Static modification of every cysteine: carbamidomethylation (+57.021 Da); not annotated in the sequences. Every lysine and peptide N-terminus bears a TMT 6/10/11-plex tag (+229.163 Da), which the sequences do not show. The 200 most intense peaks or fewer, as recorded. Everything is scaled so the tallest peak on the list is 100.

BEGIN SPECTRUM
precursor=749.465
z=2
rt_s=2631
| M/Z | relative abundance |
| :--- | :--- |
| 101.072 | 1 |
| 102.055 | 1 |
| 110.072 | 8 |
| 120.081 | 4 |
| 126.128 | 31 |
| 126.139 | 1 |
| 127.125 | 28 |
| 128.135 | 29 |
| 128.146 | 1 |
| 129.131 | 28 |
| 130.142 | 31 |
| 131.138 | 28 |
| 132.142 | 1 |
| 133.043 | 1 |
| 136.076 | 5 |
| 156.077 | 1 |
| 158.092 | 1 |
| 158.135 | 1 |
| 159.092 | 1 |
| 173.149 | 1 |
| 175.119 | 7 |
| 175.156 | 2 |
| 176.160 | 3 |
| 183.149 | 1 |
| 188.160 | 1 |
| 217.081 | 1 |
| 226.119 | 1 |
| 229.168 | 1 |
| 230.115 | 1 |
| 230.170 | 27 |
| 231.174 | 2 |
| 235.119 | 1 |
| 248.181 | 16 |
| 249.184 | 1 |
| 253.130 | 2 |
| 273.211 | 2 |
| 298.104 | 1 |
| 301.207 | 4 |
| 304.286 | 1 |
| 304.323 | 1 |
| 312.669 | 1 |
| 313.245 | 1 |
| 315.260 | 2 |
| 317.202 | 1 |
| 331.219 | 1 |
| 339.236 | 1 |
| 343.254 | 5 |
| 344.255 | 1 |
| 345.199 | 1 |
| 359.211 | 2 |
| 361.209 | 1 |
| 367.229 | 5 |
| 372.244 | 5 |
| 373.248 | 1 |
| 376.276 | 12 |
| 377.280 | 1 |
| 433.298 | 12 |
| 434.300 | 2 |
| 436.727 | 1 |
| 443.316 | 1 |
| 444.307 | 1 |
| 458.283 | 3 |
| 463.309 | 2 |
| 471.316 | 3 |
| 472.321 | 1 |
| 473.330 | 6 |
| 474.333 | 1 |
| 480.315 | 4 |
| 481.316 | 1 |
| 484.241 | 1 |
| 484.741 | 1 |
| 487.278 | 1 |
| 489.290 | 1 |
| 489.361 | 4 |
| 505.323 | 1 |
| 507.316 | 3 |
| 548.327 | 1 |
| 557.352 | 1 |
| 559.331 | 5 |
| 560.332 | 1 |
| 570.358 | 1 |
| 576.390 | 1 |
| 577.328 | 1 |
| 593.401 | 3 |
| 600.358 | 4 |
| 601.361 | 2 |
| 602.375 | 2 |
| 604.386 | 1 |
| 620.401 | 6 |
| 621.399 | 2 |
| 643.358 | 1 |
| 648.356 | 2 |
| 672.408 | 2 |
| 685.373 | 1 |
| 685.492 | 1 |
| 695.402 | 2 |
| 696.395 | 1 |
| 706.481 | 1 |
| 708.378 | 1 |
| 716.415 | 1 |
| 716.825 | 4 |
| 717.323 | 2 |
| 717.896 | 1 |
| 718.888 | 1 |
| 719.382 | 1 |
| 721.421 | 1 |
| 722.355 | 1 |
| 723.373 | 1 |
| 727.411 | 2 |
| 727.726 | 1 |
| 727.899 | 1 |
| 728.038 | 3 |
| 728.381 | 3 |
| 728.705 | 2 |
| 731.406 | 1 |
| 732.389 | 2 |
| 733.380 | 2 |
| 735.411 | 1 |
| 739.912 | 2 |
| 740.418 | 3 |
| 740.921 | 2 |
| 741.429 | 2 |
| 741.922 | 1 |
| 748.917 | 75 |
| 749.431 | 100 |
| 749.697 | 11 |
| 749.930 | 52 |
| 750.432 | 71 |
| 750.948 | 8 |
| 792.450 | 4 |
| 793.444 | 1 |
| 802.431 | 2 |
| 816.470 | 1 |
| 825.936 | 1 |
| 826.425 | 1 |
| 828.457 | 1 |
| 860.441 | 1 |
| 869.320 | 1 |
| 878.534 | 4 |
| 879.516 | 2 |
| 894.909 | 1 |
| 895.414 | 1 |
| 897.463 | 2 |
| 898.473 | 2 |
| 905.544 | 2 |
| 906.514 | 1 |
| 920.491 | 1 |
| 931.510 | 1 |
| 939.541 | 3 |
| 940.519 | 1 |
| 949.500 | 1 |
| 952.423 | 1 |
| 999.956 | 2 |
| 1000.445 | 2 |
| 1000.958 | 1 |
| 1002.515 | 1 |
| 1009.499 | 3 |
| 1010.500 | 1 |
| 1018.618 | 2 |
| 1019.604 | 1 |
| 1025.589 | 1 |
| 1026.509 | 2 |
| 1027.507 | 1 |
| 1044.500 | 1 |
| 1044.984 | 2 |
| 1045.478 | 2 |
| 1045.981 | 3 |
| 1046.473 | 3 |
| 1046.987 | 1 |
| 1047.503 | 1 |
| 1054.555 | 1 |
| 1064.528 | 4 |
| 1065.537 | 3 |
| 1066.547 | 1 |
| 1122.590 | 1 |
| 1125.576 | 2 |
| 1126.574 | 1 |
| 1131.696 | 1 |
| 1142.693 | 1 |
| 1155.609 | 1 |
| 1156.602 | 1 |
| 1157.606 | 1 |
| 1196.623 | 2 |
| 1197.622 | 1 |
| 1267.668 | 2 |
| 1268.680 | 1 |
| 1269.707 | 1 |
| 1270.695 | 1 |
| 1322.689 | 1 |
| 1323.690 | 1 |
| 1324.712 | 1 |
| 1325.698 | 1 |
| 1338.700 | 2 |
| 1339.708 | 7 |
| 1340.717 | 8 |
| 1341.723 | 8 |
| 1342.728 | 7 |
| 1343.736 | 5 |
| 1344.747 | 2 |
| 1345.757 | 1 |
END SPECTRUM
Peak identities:
376.276	y1 +K
473.330	y2 +P
620.401	y3 +F
792.450	y5 +GD
905.544	y6 +L
1018.618	y7 +L
1131.696	y8 +L
367.229	b1 +H
480.315	b2 +L
593.401	b3 +L
706.481	b4 +L
878.534	b6 +GD
1025.589	b7 +F
359.211	y4-H2O^2
557.352	y8-H2O^2
339.236	a1
110.072	imm. H
120.081	imm. F
230.170	whole tag
126.128	tag reporter
127.125	tag reporter
128.135	tag reporter
129.131	tag reporter
130.142	tag reporter
131.138	tag reporter
132.142	tag reporter+i
231.174	whole tag+i
377.280	y1+i
474.333	y2+i
481.316	b2+i
621.399	y3+i
Assignment: HLLLGDFPK (high, 99%)
Formula: C66[13C]8H118N14[15N]2O16
Backbone bonds with an ion: 7 of 8
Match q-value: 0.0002
Taxon: Rattus norvegicus
Precursor neutral mass: 1496.915 Da

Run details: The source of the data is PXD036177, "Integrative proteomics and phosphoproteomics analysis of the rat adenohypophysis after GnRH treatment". Origin (species): Rattus norvegicus. The sample: material: adenohypophysis; multiplexed conditions: negative control and GnRH (gonadorelin) treated. Proteolysis was carried out with trypsin. The fragmentation method was HCD, and the measurements were made on Q Exactive HF.